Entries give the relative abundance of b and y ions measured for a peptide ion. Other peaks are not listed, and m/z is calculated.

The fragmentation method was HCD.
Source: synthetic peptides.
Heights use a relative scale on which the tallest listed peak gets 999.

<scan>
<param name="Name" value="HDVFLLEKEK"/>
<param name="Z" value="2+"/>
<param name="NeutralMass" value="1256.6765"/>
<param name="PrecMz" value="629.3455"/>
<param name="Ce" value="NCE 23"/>
<mz>147.1128 253.0931 276.1554 352.1616 404.2504 499.2299 533.2930 556.2928 560.8160 646.3770 725.3981 759.4611 854.4407 906.5295 982.5356 1005.5979 1120.6249</mz>
<intensity>539 999 130 400 270 240 90 380 130 100 120 200 410 529 110 819 619</intensity>
<ann>"y1" "b2" "y2" "b3" "y3" "b4" "y4" "b9++" "y9++" "y5" "b6" "y6" "b7" "y7" "b8" "y8" "y9"</ann>
</scan>

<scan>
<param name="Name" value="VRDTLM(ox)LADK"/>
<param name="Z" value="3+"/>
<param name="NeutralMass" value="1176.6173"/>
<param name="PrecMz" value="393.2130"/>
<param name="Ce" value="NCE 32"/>
<mz>147.1128 236.6293 256.1768 262.1397 293.1714 297.1518 333.1768 366.6891 371.2037 446.2609 472.2514 585.3355 593.2963 732.3709</mz>
<intensity>340 30 60 500 20 30 549 10 220 450 999 739 210 90</intensity>
<ann>"y1" "b4++" "b2" "y2" "b5++" "y5++" "y3" "b6++" "b3" "y4" "b4" "b5" "y5" "b6"</ann>
</scan>

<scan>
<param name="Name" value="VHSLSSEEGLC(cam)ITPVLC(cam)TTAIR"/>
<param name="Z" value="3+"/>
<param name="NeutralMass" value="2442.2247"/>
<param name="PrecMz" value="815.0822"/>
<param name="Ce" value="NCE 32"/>
<mz>175.1190 237.1346 288.2030 306.1610 324.1666 359.2401 435.2036 437.2507 460.2878 463.7143 515.7893 520.2563 524.2827 561.3355 566.3132 600.2717 611.3148 707.3376 721.3661 740.3574 834.4502 869.4000 926.4214 933.5186 1030.5714 1039.5055 1131.6190 1199.5361 1244.7031 1312.6201 1404.7338 1413.6678</mz>
<intensity>80 140 20 20 60 30 10 30 40 40 170 30 40 80 40 30 20 30 200 70 270 90 230 80 999 190 260 120 80 30 40 20</intensity>
<ann>"y1" "b2" "y2" "b6++" "b3" "y3" "b8++" "b4" "y4" "b9++" "y9++" "b10++" "b5" "y5" "y10++" "b11++" "b6" "b13++" "y6" "b7" "y7" "b8" "b9" "y8" "y9" "b10" "y10" "b11" "y11" "b12" "y12" "b13"</ann>
</scan>

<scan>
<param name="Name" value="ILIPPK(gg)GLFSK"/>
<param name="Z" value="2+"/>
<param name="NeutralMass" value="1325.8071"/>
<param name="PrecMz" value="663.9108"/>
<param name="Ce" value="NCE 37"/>
<mz>147.1128 227.1754 234.1448 445.7584 494.2847 551.3188 607.3688 793.4567 890.5094 987.5622 1100.6462</mz>
<intensity>190 569 90 80 559 80 150 70 330 999 90</intensity>
<ann>"y1" "b2" "y2" "y7++" "y8++" "y5" "y10++" "y6" "y7" "y8" "y9"</ann>
</scan>